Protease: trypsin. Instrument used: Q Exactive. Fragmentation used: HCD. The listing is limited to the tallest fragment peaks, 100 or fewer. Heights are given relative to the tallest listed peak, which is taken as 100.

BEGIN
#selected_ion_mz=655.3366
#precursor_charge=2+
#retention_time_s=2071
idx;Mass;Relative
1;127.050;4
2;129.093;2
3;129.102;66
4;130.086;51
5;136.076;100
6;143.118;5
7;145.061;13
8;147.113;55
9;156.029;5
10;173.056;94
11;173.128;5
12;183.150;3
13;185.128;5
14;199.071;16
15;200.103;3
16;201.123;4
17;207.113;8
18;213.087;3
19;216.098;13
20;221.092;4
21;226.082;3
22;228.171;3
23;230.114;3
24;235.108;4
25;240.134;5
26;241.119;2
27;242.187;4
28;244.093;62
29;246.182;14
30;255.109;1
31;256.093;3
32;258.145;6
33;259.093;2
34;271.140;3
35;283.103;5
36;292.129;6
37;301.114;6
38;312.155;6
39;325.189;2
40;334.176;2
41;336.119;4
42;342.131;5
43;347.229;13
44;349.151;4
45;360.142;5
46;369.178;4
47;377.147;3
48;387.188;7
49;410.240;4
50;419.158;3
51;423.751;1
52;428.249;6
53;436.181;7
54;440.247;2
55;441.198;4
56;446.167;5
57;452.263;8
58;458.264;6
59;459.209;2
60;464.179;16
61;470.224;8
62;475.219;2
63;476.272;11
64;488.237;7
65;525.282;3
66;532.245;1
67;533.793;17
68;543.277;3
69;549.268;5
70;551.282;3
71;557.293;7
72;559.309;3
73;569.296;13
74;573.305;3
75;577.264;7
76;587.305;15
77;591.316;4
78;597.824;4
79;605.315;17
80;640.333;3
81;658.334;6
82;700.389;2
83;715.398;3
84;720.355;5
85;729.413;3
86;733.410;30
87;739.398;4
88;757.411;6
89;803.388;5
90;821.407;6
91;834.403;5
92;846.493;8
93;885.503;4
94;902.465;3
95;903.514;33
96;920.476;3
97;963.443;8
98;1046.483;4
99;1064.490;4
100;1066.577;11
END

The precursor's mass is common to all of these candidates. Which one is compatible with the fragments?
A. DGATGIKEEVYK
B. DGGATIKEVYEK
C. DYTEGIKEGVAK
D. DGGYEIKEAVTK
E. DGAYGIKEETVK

E, DGAYGIKEETVK. The matched b and y ions number 6 for A, 4 for B, 2 for C, 5 for D and 20 for E.

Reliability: 0.99
Fragment annotation: [(147.113, "y1"), (246.182, "y2"), (347.229, "y3"), (476.272, "y4"), (605.315, "y5"), (733.410, "y6"), (846.493, "y7"), (423.751, "y7^2"), (903.514, "y8"), (452.263, "y8^2"), (1066.577, "y9"), (533.793, "y9^2"), (597.824, "y11^2"), (173.056, "b2"), (244.093, "b3"), (464.179, "b5"), (577.264, "b6"), (834.403, "b8"), (963.443, "b9"), (1064.490, "b10"), (129.102, "y1-H2O"), (130.086, "y1-NH3"), (228.171, "y2-H2O"), (458.264, "y4-H2O"), (587.305, "y5-H2O"), (715.398, "y6-H2O"), (885.503, "y8-H2O"), (525.282, "y9-NH3^2"), (226.082, "b3-H2O"), (446.167, "b5-H2O"), (1046.483, "b10-H2O"), (145.061, "a2"), (216.098, "a3"), (436.181, "a5"), (549.268, "a6"), (173.128, "int(TV-CO)"), (201.123, "int(TV)"), (207.113, "int(AY-CO)"), (221.092, "int(YG)"), (235.108, "int(AY)"), (240.134, "int(KE-H2O)"), (242.187, "int(IK)"), (258.145, "int(KE)"), (259.093, "int(EE)"), (292.129, "int(GAY)"), (334.176, "int(YGI)"), (342.131, "int(EET-H2O)"), (349.151, "int(GAYG)"), (360.142, "int(EET)"), (369.178, "int(KEE-H2O)"), (387.188, "int(KEE)"), (428.249, "int(GIKE)"), (459.209, "int(EETV)"), (488.237, "int(KEET)"), (136.076, "imm. Y")]